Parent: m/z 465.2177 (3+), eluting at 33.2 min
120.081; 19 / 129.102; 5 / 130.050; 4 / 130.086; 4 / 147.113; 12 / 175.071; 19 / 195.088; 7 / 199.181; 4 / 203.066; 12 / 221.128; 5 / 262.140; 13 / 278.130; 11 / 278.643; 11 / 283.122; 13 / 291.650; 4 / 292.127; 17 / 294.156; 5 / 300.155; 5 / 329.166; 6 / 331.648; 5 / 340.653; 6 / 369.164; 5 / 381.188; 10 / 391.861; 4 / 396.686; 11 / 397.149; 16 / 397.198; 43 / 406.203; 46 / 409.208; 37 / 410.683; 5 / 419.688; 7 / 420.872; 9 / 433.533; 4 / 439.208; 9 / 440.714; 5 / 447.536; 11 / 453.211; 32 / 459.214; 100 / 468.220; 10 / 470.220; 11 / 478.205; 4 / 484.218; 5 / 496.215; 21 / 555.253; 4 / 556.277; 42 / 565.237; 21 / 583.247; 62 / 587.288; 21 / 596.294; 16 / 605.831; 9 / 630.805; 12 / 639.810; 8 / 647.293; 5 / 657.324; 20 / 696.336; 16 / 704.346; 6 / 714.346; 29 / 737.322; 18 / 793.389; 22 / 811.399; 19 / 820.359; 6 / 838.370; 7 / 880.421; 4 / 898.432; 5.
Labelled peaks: 147.113 is y1 | 262.140 is y2 | 409.208 is y3 | 556.277 is y4 | 278.643 is y4^2 | 657.324 is y5 | 329.166 is y5^2 | 714.346 is y6 | 811.399 is y7 | 406.203 is y7^2 | 898.432 is y8 | 596.294 is y11^2 | 639.810 is y12^2 | 203.066 is b2 | 397.149 is b4 | 496.215 is b5 | 583.247 is b6 | 292.127 is b6^2 | 340.653 is b7^2 | 737.322 is b8 | 369.164 is b8^2 | 838.370 is b9 | 419.688 is b9^2 | 129.102 is y1-H2O | 130.086 is y1-NH3 | 696.336 is y6-H2O | 793.389 is y7-H2O | 397.198 is y7-H2O^2 | 880.421 is y8-H2O | 440.714 is y8-H2O^2 | 587.288 is y11-H2O^2 | 630.805 is y12-H2O^2 | 478.205 is b5-H2O | 565.237 is b6-H2O | 283.122 is b6-H2O^2 | 331.648 is b7-H2O^2 | 820.359 is b9-H2O | 410.683 is b9-H2O^2 | 484.218 is b10-H2O^2 | 175.071 is a2 | 468.220 is a5 | 555.253 is a6 | 459.214 is p-H2O^3 | 195.088 is int(GH) | 294.156 is int(GHV) | 381.188 is int(SGHV) | 453.211 is int(GTFF) | 120.081 is imm(F)
Suggested sequence: DSGHVSPGTFFDK, probability 0.99
Modifications: none | Monoisotopic mass: 1392.6310 Da | Error: +0.2 ppm | Intensity explained: 88%

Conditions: Sample conditions: run type: standard. MS/MS fragmentation: HCD. The peptides are synthetic standards.